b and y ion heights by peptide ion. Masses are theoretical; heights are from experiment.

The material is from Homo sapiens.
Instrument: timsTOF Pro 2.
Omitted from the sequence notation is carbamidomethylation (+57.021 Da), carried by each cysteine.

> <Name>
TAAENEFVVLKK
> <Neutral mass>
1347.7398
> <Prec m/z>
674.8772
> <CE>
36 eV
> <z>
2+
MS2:
373.17:615 = b4
388.29:276 = y3
487.21:379 = b5
487.36:494 = y4
586.43:431 = y5
616.26:396 = b6
733.50:592 = y6
862.39:1000 = b8
862.54:615 = y7
961.46:345 = b9
976.58:563 = y8
1074.55:483 = b10
1105.63:333 = y9
1176.66:569 = y10
$$$$

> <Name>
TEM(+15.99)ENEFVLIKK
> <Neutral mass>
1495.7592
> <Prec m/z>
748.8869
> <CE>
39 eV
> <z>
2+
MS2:
275.21:777 = y2
388.29:821 = y3
501.38:464 = y4
621.22:723 = b5
747.51:455 = y6
876.56:777 = y7
897.33:1000 = b7
990.60:303 = y8
1119.64:581 = y9
1266.68:241 = y10
$$$$

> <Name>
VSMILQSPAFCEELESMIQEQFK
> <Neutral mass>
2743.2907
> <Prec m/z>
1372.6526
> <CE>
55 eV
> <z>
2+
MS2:
318.15:677 = b3
422.24:896 = y3
431.23:625 = b4
544.32:458 = b5
551.28:542 = y4
672.37:1000 = b6
679.34:552 = y5
759.41:865 = b7
1010.50:448 = y8
1670.74:94 = y13
$$$$

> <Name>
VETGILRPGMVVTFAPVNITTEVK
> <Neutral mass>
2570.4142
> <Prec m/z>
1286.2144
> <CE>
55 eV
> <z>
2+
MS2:
330.17:295 = b3
387.19:467 = b4
476.27:517 = y4
577.32:164 = y5
613.36:1000 = b6
690.40:656 = y6
769.46:418 = b7
804.45:565 = y7
866.51:762 = b8
903.51:443 = y8
923.53:492 = b9
1000.57:558 = y9
1054.57:451 = b10
1071.60:369 = y10
1153.64:459 = b11
1319.72:385 = y12
1353.76:697 = b13
1571.86:254 = b15
$$$$

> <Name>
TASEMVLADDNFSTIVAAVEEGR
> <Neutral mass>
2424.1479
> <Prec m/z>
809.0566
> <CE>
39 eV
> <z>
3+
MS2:
361.18:407 = y3
389.17:298 = b4
472.26:223 = y9^2
490.23:254 = y4
520.21:223 = b5
589.29:324 = y5
619.28:211 = b6
660.33:223 = y6
731.37:1000 = y7
732.36:289 = b7
803.40:208 = b8
830.44:390 = y8
903.95:139 = y17^2
918.42:116 = b9
943.52:153 = y9
953.48:272 = y18^2
1033.45:145 = b10
1044.57:101 = y10
1131.60:142 = y11
1147.49:124 = b11
1294.56:124 = b12
1392.71:124 = y13
$$$$

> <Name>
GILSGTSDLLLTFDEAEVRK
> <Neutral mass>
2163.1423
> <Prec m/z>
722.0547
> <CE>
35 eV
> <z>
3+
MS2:
371.23:247 = b4
547.78:854 = y9^2
602.36:633 = y5
731.40:633 = y6
774.92:407 = y13^2
818.43:293 = y14^2
846.43:373 = y7
868.96:493 = y15^2
897.47:680 = y16^2
940.98:947 = y17^2
993.50:713 = y8
997.53:1000 = y18^2
1094.55:427 = y9
1207.63:620 = y10
1320.72:327 = y11
$$$$